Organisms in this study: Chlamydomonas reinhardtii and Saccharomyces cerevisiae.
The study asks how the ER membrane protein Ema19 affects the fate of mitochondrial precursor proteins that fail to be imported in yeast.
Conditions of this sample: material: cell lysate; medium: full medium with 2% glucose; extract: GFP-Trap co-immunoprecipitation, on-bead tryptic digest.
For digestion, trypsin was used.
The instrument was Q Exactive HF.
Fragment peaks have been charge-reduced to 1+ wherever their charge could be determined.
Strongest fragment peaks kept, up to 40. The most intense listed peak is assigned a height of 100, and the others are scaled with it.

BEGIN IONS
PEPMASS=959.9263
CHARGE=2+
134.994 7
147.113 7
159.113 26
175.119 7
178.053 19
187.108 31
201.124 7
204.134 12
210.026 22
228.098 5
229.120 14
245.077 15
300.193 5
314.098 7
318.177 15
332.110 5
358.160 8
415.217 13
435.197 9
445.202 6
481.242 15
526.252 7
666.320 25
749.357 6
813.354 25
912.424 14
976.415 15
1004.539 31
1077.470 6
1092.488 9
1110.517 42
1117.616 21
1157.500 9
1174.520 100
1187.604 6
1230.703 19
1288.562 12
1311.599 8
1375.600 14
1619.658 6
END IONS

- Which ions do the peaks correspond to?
  y1 (147.113), a2 (159.113), b2 (187.108), internal ID-CO (201.124), y2 (204.134), internal ID (229.120), internal DE (245.077), b3 (300.193), internal DES-H2O (314.098), y3 (318.177), internal DES (332.110), internal IDE (358.160), b4 (415.217), y4 (481.242), b5-H2O (526.252), y6 (666.320), y7-CH4SO (749.357), y7 (813.354), y8-CH4SO (912.424), y8 (976.415), y9 (1077.470), y10-CH4SO (1110.517), y10-NH3 (1157.500), y10 (1174.520), y11 (1288.562), y12-CH4SO (1311.599), y12 (1375.600), y14 (1619.658)

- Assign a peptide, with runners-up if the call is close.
  SVIDESNPTYM(ox)GQYNGK (99%)

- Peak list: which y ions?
  y1, y2, y3, y4, y6, y7, y8, y9, y10, y11, y12 and y14.

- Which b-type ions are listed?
  b2, b3 and b4.

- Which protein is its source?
  Transaminated amino acid decarboxylase (ARO10, Q06408, Saccharomyces cerevisiae), residues 293 to 309.